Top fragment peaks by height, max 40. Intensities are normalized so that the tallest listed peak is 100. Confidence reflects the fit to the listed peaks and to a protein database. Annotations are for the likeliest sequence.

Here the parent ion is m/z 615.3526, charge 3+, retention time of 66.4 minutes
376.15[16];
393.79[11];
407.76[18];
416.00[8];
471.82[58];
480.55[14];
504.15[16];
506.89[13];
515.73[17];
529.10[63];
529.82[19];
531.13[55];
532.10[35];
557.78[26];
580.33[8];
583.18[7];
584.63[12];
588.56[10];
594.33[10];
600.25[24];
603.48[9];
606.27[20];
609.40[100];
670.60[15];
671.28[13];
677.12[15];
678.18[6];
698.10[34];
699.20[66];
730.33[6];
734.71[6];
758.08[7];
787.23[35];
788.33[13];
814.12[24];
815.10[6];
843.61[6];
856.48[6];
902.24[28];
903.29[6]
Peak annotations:
376.15  y1
407.76  b5²⁺
471.82  b6²⁺
504.15  y2
515.73  y7²⁺
529.10  b7²⁺
557.78  b8²⁺
584.63  y8²⁺
600.25  y3-NH3
606.27  b3
609.40  precursor-H2O³⁺
670.60  b10²⁺
677.12  b4
678.18  b4 iso1
730.33  y4
734.71  b11²⁺
787.23  y5
788.33  y5 iso1
814.12  b5
815.10  b5 iso1
902.24  y6
903.29  y6 iso1
Peptide call: (+229.16)-TFQAHQN(+0.98)GLLQK(+229.16)
Confidence: almost certain, 98%
Modified residues: a TMT 6/10/11-plex tag on the N-terminus, deamidation on N7 and a TMT 6/10/11-plex tag on K12 | Elemental formula: C77[13C]8H136N20[15N]2O23 | Monoisotopic mass: 1843.0358 Da | Share of listed intensity explained: 62% | Backbone bonds with an ion: 8 of 11 | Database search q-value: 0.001 | From protein: Thioredoxin reductase 3 (Txnrd3, Q99MD6) | Neutral mass: 1843.036 Da | Order not fixed by the main ion series: T1-Q3

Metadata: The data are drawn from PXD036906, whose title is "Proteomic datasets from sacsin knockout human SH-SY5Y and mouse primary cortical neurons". Species sampled: Mus musculus. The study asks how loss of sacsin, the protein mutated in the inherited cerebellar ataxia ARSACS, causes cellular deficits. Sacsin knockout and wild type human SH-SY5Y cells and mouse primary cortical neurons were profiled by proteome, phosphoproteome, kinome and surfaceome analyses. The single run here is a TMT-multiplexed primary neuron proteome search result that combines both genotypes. The proteins underwent trypsin digestion. Fragmentation: CID. Fragment tolerance: 0.5 m/z.